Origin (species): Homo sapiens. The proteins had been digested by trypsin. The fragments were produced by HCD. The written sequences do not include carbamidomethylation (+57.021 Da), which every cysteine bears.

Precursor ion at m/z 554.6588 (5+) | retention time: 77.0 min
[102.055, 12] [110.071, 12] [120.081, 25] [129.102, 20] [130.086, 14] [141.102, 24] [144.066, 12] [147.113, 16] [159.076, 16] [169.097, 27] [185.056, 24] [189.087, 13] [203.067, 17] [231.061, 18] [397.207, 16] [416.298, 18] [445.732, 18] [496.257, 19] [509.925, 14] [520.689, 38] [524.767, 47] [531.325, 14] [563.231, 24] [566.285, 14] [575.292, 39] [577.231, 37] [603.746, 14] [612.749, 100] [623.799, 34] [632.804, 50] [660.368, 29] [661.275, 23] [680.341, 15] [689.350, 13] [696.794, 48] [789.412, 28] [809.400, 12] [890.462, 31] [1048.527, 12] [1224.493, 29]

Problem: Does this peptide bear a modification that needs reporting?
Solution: Affirmative: deamidation on N2.

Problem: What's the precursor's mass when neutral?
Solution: Evaluating 5 × (m/z − 1.00728) gives 2768.258 Da.

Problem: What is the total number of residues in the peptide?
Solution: Residue count: 25.

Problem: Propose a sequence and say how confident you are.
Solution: DN(+0.98)GEFSHHDLAPALDTGTTEEDRLK (secure)

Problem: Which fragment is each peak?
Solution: 102.055 imm. E, 110.071 imm. H, 120.081 imm. F, 129.102 y1-18, 130.086 y1-17, 141.102 int AP-28, 147.113 y1, 159.076 int TG, 169.097 int AP, 203.067 a2, 231.061 b2, 397.207 int DLAP, 416.298 y3, 445.732 y7^2, 496.257 y8^2, 520.689 b9^2, 524.767 y9^2, 531.325 y4, 566.285 y10-18^2, 575.292 y10^2, 577.231 b10^2, 603.746 b11-18^2, 612.749 b11^2, 623.799 y11-18^2, 632.804 y11^2, 660.368 y5, 661.275 b12^2, 680.341 y12-18^2, 689.350 y12^2, 696.794 b13^2, 789.412 y6, 890.462 y7, 1048.527 y9, 1224.493 b11

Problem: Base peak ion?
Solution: Ion b11^2 is the peak at m/z 612.749: the first 11 residues (DNGEFSHHDLA), charge 2+.

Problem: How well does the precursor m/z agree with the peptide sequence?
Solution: The calculated m/z is 554.6578, so the error is +1.8 ppm.

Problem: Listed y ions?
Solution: y1, y3, y4, y5, y6, y7, y8, y9, y10, y11 and y12.